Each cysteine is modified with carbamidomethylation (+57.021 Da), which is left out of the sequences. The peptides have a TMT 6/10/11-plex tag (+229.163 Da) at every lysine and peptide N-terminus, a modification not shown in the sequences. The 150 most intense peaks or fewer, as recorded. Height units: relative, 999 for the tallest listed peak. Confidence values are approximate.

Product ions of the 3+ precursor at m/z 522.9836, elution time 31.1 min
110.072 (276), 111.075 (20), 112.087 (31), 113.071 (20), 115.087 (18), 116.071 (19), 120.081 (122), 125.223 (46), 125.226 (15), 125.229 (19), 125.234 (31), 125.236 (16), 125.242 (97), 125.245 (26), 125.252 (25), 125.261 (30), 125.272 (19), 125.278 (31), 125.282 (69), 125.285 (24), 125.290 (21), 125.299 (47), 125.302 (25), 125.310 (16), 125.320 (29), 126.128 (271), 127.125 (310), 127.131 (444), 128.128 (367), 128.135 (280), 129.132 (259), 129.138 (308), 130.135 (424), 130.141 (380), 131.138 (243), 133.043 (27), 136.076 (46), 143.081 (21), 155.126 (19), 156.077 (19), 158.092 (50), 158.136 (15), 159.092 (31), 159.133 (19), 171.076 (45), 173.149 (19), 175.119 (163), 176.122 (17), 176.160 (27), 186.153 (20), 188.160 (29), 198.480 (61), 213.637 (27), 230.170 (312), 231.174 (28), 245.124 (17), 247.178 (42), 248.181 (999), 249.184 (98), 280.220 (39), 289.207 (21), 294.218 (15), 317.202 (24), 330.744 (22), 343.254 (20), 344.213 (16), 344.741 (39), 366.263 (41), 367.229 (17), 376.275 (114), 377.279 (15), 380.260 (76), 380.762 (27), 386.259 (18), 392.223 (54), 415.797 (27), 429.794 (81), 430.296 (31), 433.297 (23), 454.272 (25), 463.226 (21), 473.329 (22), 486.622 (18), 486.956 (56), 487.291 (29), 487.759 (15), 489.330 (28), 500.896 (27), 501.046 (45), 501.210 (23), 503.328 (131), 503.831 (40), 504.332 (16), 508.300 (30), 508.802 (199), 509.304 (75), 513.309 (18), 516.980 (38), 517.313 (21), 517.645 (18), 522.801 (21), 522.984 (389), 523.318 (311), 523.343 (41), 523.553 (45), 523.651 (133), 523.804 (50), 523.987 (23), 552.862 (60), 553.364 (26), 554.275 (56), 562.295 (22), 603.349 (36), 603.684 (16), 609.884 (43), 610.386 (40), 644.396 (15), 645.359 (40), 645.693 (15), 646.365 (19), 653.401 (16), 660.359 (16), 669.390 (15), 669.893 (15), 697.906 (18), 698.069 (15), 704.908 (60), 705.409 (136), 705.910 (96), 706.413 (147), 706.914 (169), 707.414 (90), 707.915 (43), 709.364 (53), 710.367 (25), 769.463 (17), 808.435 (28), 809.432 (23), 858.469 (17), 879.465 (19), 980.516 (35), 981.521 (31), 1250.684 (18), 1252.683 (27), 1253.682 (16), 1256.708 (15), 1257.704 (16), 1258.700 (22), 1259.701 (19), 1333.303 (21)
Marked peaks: y1 +R at 175.119, y4 +NSS at 463.226, y5 +V at 562.295, y6 +F at 709.364, y7 +V at 808.435, y8 +A at 879.465, y9 +T at 980.516, b1 2+ +K at 294.218, b2 2+ +T at 344.741, b3 2+ +A at 380.260, b4 2+ +V at 429.794, b5 2+ +F at 503.328, b6 2+ +V at 552.862, b7 2+ +N at 609.884, b8 2+ +S at 653.401, y1-NH3 at 158.092, y2-NH3 at 245.124, b8-H2O 2+ at 644.396, precursor-H2O 3+ at 516.980, precursor 3+ at 522.984, Imm-R-NH3 at 112.087, Imm-F at 120.081, cleaved tag at 230.170, tag reporter at 126.128, tag reporter at 127.125, tag reporter at 127.131, tag reporter at 128.128, tag reporter at 128.135, tag reporter at 129.132, tag reporter at 129.138, tag reporter at 130.135, tag reporter at 130.141, tag reporter at 131.138, y1 13C at 176.122, cleaved tag 13C at 231.174, b3 2+ 13C at 380.762, b4 2+ 13C at 430.296, b5 2+ 13C at 503.831, b5 2+ 13C2 at 504.332, precursor-H2O 3+ 13C at 517.313, precursor-H2O 3+ 13C2 at 517.645, precursor 3+ 13C at 523.318, precursor 3+ 13C2 at 523.651, precursor 3+ 13C3 at 523.987, b6 2+ 13C at 553.364, b7 2+ 13C at 610.386, y6 13C at 710.367, y7 13C at 809.432, y9 13C at 981.521
Peptide call: KTAVFVNSSR (0.99)
Modified residues: only the fixed ones | Chemical formula: C64[13C]8H121N17[15N]2O19 | Calculated mass: 1565.9295 Da | Precursor error: -0.4 ppm | Share of listed intensity explained: 54% | Bond coverage: 9 of 9 | Species: Gadus morhua | Neutral mass: 1565.929 Da | Order taken from the database: none

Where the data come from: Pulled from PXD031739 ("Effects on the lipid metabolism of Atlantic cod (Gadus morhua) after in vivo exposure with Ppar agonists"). The sample analysed here came from Gadus morhua. Juvenile male Atlantic cod were injected with the Ppar agonists WY-14,643 or GW501516 at low and high dose, or with solvent control. Liver proteomics with TMT 10-plex labelling was used to study effects on lipid metabolism. Sample details: material: liver. Digestion protease: trypsin. Mass spectrometer Q Exactive, fragmentation HCD.